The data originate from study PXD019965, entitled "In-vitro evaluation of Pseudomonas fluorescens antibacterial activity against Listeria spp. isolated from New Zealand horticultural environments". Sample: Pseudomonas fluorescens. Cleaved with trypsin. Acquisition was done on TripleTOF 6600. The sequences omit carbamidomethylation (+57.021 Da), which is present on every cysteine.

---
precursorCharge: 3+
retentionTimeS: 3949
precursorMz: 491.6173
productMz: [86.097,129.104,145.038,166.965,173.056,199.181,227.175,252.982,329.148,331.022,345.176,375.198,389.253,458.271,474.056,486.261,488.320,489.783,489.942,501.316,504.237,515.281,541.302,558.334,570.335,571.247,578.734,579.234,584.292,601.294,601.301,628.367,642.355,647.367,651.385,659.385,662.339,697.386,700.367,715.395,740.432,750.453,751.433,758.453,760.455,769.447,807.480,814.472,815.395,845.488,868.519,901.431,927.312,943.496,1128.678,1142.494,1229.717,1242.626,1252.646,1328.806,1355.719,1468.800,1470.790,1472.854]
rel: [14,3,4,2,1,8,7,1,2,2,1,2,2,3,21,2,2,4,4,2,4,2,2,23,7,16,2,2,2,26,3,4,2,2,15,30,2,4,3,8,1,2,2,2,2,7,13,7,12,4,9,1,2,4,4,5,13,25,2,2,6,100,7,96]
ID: KGLDTISVTGNVLR - fairly high, 90%
Mods: none | Molecular formula: C63H113N19O21 | Error: -3.9 ppm | Share of listed intensity explained: 35% | Backbone bonds with an ion: 6 of 13 | Residues whose order the peaks leave open: K1-T5, N11-R14
Fragment ions:
| m/z | ion |
|---|---|
| 501.32 | y4 |
| 558.33 | y5 +G |
| 659.39 | y6 +T |
| 758.45 | y7 +V |
| 845.49 | y8 +S |
| 515.28 | b5 |
| 628.37 | b6 +I |
| 715.40 | b7 +S |
| 814.47 | b8 +V |
| 541.30 | y5-NH3 |
| 642.36 | y6-NH3 |
| 740.43 | y7-H2O |
| 697.39 | b7-H2O |
| 1472.85 | p |
| 86.10 | immonium L/I |